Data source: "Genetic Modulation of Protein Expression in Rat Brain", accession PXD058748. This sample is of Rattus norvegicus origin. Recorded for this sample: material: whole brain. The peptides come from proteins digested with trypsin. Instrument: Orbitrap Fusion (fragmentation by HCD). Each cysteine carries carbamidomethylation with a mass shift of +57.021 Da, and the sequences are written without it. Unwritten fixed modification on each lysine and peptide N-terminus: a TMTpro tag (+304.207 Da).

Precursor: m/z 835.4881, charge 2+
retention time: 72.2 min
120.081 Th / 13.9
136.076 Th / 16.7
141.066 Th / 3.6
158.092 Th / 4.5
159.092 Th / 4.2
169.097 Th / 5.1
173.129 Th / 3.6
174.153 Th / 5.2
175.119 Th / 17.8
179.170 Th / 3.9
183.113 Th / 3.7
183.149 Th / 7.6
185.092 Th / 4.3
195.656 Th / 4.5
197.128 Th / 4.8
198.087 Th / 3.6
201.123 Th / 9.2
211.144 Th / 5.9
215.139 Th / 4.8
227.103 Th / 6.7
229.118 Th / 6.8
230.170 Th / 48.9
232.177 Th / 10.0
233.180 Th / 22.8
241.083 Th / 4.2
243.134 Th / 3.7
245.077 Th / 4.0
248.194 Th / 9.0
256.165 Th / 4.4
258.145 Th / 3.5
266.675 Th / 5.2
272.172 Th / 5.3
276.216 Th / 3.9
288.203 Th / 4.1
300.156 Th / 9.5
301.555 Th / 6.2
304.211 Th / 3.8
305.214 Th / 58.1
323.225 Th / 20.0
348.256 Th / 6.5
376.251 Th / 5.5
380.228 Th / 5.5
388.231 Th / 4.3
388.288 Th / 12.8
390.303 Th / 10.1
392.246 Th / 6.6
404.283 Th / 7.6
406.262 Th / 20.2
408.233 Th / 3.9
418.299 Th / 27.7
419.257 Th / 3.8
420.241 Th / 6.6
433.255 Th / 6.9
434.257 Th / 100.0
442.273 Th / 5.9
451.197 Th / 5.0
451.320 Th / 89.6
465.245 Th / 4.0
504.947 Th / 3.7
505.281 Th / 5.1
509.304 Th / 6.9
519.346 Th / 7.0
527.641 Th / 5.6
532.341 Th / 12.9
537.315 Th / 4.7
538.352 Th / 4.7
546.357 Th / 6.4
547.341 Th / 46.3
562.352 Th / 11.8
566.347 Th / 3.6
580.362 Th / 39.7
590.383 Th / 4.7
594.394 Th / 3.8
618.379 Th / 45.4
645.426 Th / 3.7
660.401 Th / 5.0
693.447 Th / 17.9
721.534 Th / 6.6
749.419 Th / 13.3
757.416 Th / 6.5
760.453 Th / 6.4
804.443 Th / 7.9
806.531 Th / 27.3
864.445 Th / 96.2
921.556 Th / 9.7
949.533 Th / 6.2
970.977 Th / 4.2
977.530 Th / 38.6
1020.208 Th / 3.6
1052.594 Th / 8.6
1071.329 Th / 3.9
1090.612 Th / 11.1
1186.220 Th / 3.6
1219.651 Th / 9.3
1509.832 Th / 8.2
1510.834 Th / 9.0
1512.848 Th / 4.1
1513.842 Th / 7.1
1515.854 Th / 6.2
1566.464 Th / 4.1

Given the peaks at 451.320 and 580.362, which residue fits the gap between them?
For a gap of 129.042, the match is glutamate (E), with residue mass 129.043.

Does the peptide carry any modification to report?
Modifications to report: none.

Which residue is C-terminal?
That is lysine (K).

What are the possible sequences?
1. ELAMDLIEK (prob. 99%)

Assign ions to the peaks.
201.123 -> internal-DL-CO; 215.139 -> internal-IE-CO; 229.118 -> internal-DL; 243.134 -> internal-IE; 305.214 -> intact tag; 406.262 -> a_1+; 434.257 -> b_1+; 451.320 -> y_1+; 519.346 -> a_2+; 547.341 -> b_2+; 562.352 -> y_2-H2O+; 580.362 -> y_2+; 590.383 -> a_3+; 618.379 -> b_3+; 693.447 -> y_3+; 749.419 -> b_4+; 806.531 -> y_4+; 864.445 -> b_5+; 921.556 -> y_5+; 949.533 -> a_6+; 977.530 -> b_6+; 1052.594 -> y_6+; 1090.612 -> b_7+; 1219.651 -> b_8+

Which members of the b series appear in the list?
b1, b2, b3, b4, b5, b6, b7 and b8.

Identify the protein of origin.
Zinc finger ZZ-type and EF-hand domain containing 1 (Zzef1, D3ZG78), residues 988 to 996; number of other genes with the same peptide: 1.

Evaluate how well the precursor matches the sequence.
Computed m/z 835.4881, giving -0.1 ppm error.